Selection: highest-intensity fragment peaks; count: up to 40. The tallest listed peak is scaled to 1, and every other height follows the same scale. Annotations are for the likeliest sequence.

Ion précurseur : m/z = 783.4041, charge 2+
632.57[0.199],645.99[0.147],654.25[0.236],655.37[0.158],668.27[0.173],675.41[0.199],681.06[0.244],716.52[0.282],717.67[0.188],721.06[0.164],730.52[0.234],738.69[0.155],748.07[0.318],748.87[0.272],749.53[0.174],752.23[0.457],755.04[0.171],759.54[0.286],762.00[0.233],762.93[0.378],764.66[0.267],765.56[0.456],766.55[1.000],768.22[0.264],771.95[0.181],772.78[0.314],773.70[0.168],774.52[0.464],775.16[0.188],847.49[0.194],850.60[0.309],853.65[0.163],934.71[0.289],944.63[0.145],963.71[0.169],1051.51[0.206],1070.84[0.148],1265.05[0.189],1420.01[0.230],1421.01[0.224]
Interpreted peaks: 632.57 -> y6+, 850.60 -> y8+ +AM[+15.9949], 963.71 -> y9+ +I, 748.07 -> y14++, 716.52 -> b7+, 934.71 -> b9+ +AM[+15.9949], 1420.01 -> b14+, 774.52 -> precursor-H2O++, 1421.01 -> b14+ isotope
Hits:
* AIFEAAIAM[+15.9949]SNQGVK (90%)
Molecular formula: C68H112N18O22S
Monoisotopic mass: 1564.7919 Da
Share of listed intensity explained: 24%
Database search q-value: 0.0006
Neutral mass: 1564.794 Da
Order not shown by the fragments: I2-A6, A8-M9, S10-V14

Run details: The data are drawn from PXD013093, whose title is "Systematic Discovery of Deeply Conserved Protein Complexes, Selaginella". The sample was sourced from Selaginella moellendorffii. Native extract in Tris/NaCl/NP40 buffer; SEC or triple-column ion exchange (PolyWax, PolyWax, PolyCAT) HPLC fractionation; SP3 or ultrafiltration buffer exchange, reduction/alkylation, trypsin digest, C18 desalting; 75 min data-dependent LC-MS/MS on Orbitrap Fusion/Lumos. Recorded for this sample: run type: fraction series; material: green tissue; extract: native protein extract, size exclusion chromatography; fraction: SEC fraction 03. Proteolytic enzyme: trypsin. The measurements were made on Orbitrap Fusion Lumos. Low-resolution MS/MS; allow 0.5 m/z on fragment masses.